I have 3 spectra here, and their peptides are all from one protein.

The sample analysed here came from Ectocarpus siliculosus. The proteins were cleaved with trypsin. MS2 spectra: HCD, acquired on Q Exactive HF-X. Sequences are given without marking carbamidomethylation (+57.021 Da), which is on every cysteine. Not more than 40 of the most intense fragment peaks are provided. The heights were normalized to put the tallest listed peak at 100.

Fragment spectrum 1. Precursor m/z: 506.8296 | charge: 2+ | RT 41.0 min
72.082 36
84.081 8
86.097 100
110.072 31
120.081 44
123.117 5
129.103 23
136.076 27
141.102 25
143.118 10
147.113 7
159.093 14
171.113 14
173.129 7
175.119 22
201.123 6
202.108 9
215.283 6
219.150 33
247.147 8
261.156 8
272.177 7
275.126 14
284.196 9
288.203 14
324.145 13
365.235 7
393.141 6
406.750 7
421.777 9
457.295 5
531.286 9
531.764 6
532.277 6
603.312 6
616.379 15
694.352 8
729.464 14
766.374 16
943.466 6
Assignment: VAILALKER, probability 98%
Peak annotations:
V immonium: 72.082
K-NH3 immonium: 84.081
L/I immonium: 86.097
a2: 143.118
b2: 171.113
y1: 175.119
b3: 284.196
y6^2: 365.235
y7^2: 421.777
y8^2: 457.295
y5: 616.379
y6: 729.464

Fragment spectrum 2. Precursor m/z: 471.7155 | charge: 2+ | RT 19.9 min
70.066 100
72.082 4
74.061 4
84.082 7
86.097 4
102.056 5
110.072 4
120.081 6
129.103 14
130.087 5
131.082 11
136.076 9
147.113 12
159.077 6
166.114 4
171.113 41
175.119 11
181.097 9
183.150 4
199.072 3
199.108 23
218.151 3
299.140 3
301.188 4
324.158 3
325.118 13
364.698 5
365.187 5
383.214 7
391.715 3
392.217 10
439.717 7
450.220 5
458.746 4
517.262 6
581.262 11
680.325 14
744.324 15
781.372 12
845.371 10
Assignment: PTYSEM[Oxidation]AK, probability 99%
Peak annotations:
P immonium: 70.066
T immonium: 74.061
K-NH3 immonium: 84.082
E immonium: 102.056
y1-H2O: 129.103
y1-NH3: 130.087
Y immonium: 136.076
y1: 147.113
a2: 171.113
b2-H2O: 181.097
b2: 199.108
y2: 218.151
y3-CH4SO: 301.188
y3: 365.187
p-CH4SO^2: 439.717
y5-CH4SO: 517.262
y5: 581.262
y6-CH4SO: 680.325
y6: 744.324
y7-CH4SO: 781.372
y7: 845.371

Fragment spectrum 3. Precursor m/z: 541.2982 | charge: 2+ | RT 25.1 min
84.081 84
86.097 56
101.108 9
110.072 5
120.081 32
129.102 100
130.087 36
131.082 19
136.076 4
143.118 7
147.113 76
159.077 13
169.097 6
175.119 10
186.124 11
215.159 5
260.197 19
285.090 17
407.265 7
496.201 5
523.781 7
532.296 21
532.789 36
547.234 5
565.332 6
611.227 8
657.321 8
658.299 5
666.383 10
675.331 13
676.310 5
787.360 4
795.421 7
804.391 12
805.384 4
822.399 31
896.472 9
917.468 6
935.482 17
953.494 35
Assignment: KGTETGTFIK, probability 99%
Peak annotations:
K-NH3 immonium: 84.081
L/I immonium: 86.097
a1: 101.108
F immonium: 120.081
y1-H2O: 129.102
y1-NH3: 130.087
GT-CO internal: 131.082
y1: 147.113
GT internal: 159.077
b2-NH3: 169.097
b2: 186.124
y2: 260.197
y3: 407.265
p-H2O^2: 532.296
p-NH3^2: 532.789
y5: 565.332
b7-H2O: 657.321
b7-NH3: 658.299
y6: 666.383
b7: 675.331
y7: 795.421
b8-H2O: 804.391
b8: 822.399
y8: 896.472
b9-H2O: 917.468
b9: 935.482
y9: 953.494

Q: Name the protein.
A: H15 domain-containing protein (Esi_0004_0149, D8LMF1).

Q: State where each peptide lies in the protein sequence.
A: PTYSEMAK (2-9), VAILALKER (10-18), KGTETGTFIK (50-59).

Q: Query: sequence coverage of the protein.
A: covered=27; length=154 residues; coverage=18%